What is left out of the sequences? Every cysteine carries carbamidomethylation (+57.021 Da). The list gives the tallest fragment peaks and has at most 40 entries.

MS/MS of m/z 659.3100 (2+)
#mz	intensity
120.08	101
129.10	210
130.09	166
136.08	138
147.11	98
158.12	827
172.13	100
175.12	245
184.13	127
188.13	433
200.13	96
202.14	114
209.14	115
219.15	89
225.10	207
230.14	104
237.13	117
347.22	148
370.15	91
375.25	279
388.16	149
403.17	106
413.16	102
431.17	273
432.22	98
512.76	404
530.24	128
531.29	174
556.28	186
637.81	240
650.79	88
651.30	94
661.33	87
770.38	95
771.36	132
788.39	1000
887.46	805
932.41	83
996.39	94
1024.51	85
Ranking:
  [Carbamyl]-YSHVQEVQER, 0.99
Formula: C55H84N18O20 | Calculated mass: 1316.6109 Da | Share of listed intensity explained: 54% | Precursor neutral mass: 1316.605 Da | Residues the ladder does not order: Q5-E6, Q8-E9
Interpreted peaks:
Y immonium	136.08
y1	175.12
int(HV-CO)	209.14
int(SH)	225.10
int(HV)	237.13
a3	403.17
b3-H2O	413.16
b3	431.17
y3	432.22
y8++	512.76
b4	530.24
y4	531.29
y9++	556.28
y6-H2O	770.38
y6-NH3	771.36
y6	788.39
y7	887.46
y8	1024.51

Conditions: The sample was prepared from Homo sapiens. The sample: run type: fraction series; strain: HEK293; material: cells; dose: 250 µg peptide; fraction: 03. Proteins were subjected to digestion with trypsin. The peptide ions were fragmented by HCD.